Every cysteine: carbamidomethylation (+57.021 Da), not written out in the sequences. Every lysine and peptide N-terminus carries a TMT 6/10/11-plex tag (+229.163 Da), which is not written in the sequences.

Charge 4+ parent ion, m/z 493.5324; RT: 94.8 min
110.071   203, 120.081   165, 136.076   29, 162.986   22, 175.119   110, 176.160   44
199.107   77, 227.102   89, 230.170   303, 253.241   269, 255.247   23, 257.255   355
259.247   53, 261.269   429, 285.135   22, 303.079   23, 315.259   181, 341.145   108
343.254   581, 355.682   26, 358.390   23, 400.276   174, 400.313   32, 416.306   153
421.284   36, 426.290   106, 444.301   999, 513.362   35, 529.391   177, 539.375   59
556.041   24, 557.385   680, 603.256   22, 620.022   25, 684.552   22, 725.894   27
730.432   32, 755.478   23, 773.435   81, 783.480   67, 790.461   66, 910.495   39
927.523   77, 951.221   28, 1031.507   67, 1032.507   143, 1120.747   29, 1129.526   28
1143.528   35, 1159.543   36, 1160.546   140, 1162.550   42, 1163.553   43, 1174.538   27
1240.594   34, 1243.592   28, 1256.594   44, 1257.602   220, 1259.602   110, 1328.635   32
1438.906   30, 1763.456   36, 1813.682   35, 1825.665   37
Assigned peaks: 110.071: Imm-H, 120.081: Imm-F, 175.119: y1, 199.107: int. PE-CO, 227.102: int. PE, 230.170: tag ion, 285.135: int. FH, 315.259: a1, 341.145: int. PEN, 343.254: b1, 416.306: a2, 426.290: b2-H2O, 444.301: b2, 529.391: a3, 539.375: b3-H2O, 557.385: b3, 773.435: y4-NH3, 783.480: b5, 790.461: y4, 910.495: y5-NH3, 927.523: y5
Peptide candidates:
- LTLPENFHEKER | very high, 99%
Mods: only the fixed ones
Monoisotopic mass: 1970.0991 Da
Precursor error: +0.7 ppm
Share of listed intensity explained: 59%
Cleavages seen: 7 of 11
Protein match: BTB domain-containing protein (MGAL_10B046751, A0A8B6D188)
Protein's organism: Mytilus galloprovincialis

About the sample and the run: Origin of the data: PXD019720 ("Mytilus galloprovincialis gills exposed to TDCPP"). The sample under study is from Mytilus galloprovincialis. Sample details: run type: fraction series; material: gills; mixed conditions: control, solvent control (acetone) and TDCPP 10 µg/L at 7 and 28 days; extract: high pH reversed-phase peptide fraction; fraction: fraction 5. The digestion used trypsin. MS used: LTQ Orbitrap Elite.